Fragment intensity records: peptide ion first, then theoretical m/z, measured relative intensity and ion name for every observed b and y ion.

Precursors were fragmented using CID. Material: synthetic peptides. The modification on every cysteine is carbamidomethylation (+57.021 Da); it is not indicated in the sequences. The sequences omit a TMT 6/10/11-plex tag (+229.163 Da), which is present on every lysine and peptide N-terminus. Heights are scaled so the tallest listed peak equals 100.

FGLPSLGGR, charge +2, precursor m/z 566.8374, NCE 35
175.1190: 6 "y1"
289.1619: 3 "y3"
350.2110: 2 "y7 2+"
377.2386: 28 "b1"
378.7218: 3 "y8 2+"
402.2459: 5 "y4"
434.2601: 28 "b2"
489.2780: 4 "y5"
547.3442: 100 "b3"
586.3307: 79 "y6"
644.3969: 2 "b4"
699.4148: 11 "y7"
731.4290: 27 "b5"
756.4363: 63 "y8"
844.5130: 28 "b6"
901.5345: 17 "b7"
958.5559: 23 "b8"

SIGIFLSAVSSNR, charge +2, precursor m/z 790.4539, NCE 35
289.1619: 13 "y2"
317.2022: 36 "b1"
376.1939: 17 "y3"
430.2863: 29 "b2"
463.2259: 17 "y4"
487.3078: 57 "b3"
490.7616: 5 "y9 2+"
562.2944: 15 "y5"
575.8144: 1 "y11 2+"
600.3918: 70 "b4"
632.3564: 2 "y12 2+"
633.3315: 14 "y6"
720.3635: 46 "y7"
747.4603: 59 "b5"
833.4476: 38 "y8"
860.5443: 35 "b6"
947.5764: 23 "b7"
980.5160: 100 "y9"
1018.6135: 20 "b8"
1093.6000: 19 "y10"
1117.6819: 33 "b9"
1150.6215: 90 "y11"
1204.7139: 12 "b10"
1263.7056: 37 "y12"
1291.7460: 1 "b11"
1405.7888: 11 "b12"

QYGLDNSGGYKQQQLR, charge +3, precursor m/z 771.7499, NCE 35
288.2030: 1 "y2"
358.2288: 23 "b1"
416.2616: 3 "y3"
515.3220: 4 "y6 2+"
521.2921: 12 "b2"
544.3202: 5 "y4"
578.3136: 11 "b3"
596.8536: 4 "y7 2+"
625.3644: 9 "y8 2+"
653.8751: 11 "y9 2+"
672.3787: 8 "y5"
691.3976: 12 "b4"
697.3911: 14 "y10 2+"
754.4125: 100 "y11 2+"
806.4246: 84 "b5"
811.9260: 12 "y12 2+"
821.4355: 12 "b11 2+"
868.4681: 7 "y13 2+"
885.4648: 14 "b12 2+"
896.9788: 35 "y14 2+"
920.4675: 9 "b6"
949.4941: 19 "b13 2+"
978.5104: 34 "y15 2+"
1007.4995: 5 "b7"
1013.5234: 31 "b14 2+"
1029.6366: 4 "y6"
1064.5210: 3 "b8"
1070.0654: 35 "b15 2+"
1121.5425: 7 "b9"
1192.7000: 1 "y7"
1249.7214: 1 "y8"
1284.6058: 3 "b10"
1306.7429: 3 "y9"
1507.8179: 3 "y11"
1622.8448: 1 "y12"

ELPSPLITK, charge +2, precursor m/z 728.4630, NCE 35
359.2128: 52 "b1"
376.2757: 11 "y1"
400.7758: 1 "y5 2+"
444.2918: 14 "y6 2+"
472.2969: 51 "b2"
477.3234: 20 "y2"
549.3602: 2 "y8 2+"
569.3496: 3 "b3"
590.4075: 10 "y3"
656.3817: 13 "b4"
703.4915: 3 "y4"
800.5443: 26 "y5"
866.5185: 8 "b6"
887.5764: 8 "y6"
979.6025: 10 "b7"
984.6291: 100 "y7"
1080.6503: 4 "b8"
1097.7131: 14 "y8"

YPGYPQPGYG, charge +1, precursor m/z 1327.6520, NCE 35
393.1768: 9 "y4"
547.3077: 6 "b3"
618.2882: 11 "y6"
710.3711: 36 "b4"
781.3515: 4 "y7"
807.4238: 1 "b5"
935.4258: 100 "y9"
1089.5566: 4 "b8"
1252.6200: 13 "b9"

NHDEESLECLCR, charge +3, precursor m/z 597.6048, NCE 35
175.1190: 2 "y1"
241.1397: 5 "b2 2+"
298.6531: 32 "b3 2+"
304.6358: 5 "y4 2+"
335.1496: 29 "y2"
344.2131: 10 "b1"
363.1744: 44 "b4 2+"
369.1571: 2 "y5 2+"
425.6991: 2 "y6 2+"
427.6957: 90 "b5 2+"
448.2337: 29 "y3"
469.2151: 5 "y7 2+"
471.2117: 76 "b6 2+"
481.2720: 20 "b2"
527.7538: 22 "b7 2+"
533.7365: 7 "y8 2+"
608.2643: 63 "y4"
655.7712: 2 "y10 2+"
672.2904: 37 "b9 2+"
724.3007: 7 "y11 2+"
725.3416: 12 "b4"
728.8324: 10 "b10 2+"
737.3069: 100 "y5"
808.8478: 10 "b11 2+"
850.3910: 24 "y6"
854.3842: 12 "b5"
937.4230: 29 "y7"
941.4162: 10 "b6"
1054.5002: 5 "b7"
1066.4656: 10 "y8"
1195.5082: 2 "y9"